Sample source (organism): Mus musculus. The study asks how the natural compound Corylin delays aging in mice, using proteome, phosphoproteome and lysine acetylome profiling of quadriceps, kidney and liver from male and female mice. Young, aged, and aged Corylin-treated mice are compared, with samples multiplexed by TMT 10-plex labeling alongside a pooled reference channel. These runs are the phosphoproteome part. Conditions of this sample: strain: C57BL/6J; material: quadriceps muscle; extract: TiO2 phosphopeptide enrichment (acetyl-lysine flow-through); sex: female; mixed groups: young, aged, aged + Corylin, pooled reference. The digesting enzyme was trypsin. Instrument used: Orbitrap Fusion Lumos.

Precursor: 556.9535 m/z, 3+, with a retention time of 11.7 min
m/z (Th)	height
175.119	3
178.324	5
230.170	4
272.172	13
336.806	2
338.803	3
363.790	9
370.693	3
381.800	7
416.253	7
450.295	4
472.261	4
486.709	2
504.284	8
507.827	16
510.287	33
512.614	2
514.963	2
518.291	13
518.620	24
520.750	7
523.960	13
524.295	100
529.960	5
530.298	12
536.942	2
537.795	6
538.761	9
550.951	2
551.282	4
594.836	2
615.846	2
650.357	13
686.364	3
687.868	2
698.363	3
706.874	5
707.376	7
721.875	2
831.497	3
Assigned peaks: 175.119 y1 +R | 272.172 y2 +P | 831.497 b3 +(+229.16)-K(+229.16)ED | 416.253 b3++ | 537.795 b5++ +QD | 615.846 b6++ +R | 370.693 y6-H3PO4++ | 650.357 b7-H3PO4++ | 524.295 precursor-H3PO4+++ | 550.951 precursor-H2O+++ | 551.282 precursor-NH3+++ | 230.170 intact tag
Interpretation: (+229.16)-K(+229.16)EDQDRS(+79.97)PR
Confidence: secure
Chemical formula: C60[13C]8H116N19[15N]2O25P; Calculated mass: 1667.8398 Da; Intensity explained: 44%; Protein: Germinal-center associated nuclear protein (Mcm3ap, Q9WUU9); Taxon: Mus musculus; Neutral mass: 1667.839 Da; Stretches of unproven order: K1-D3, Q4-D5